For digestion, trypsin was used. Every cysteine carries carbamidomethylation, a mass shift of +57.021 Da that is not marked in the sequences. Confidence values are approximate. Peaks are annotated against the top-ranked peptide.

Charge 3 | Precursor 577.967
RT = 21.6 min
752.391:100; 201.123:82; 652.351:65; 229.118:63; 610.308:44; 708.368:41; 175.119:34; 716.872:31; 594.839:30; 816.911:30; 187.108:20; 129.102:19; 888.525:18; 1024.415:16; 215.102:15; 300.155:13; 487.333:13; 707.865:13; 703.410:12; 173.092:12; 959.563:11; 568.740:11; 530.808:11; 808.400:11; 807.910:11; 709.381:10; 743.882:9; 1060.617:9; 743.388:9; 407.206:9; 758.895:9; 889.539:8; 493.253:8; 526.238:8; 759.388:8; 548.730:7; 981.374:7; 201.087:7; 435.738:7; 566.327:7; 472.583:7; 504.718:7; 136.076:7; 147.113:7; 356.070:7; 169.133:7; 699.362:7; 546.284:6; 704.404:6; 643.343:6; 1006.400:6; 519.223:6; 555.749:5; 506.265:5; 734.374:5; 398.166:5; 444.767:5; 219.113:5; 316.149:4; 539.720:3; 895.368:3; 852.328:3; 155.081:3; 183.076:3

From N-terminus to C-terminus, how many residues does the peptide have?
Residues: 17.

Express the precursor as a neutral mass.
The neutral mass is 1730.879 Da, from (m/z − 1.00728) × 3.

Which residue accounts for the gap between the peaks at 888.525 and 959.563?
Gap 71.038: alanine (A), residue mass 71.037.

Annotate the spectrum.
175.119 y1, 487.333 y4, 703.410 y6, 888.525 y8, 444.767 y8++, 959.563 y9, 1060.617 y10, 530.808 y10++, 566.327 y11++, 594.839 y12++, 652.351 y13++, 716.872 y14++, 752.391 y15++, 816.911 y16++, 229.118 b2, 300.155 b3, 643.343 y13-H2O++, 707.865 y14-H2O++, 743.388 y15-H2O++, 743.882 y15-NH3++, 807.910 y16-H2O++, 808.400 y16-NH3++, 201.123 a2, 155.081 internal-AT-H2O, 173.092 internal-AT, 183.076 internal-EA-H2O, 201.087 internal-EA

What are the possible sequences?
VEAEN[+0.9840]GATAGKTDLAKR [confident]

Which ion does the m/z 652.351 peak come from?
The m/z 652.351 peak is y13++, meaning the last 13 residues (NGATAGKTDLAKR), charge 2+.

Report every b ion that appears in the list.
b2 and b3.

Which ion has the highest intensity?
The signal at m/z 752.391 is annotated y15++: the last 15 residues (AENGATAGKTDLAKR), charge 2+.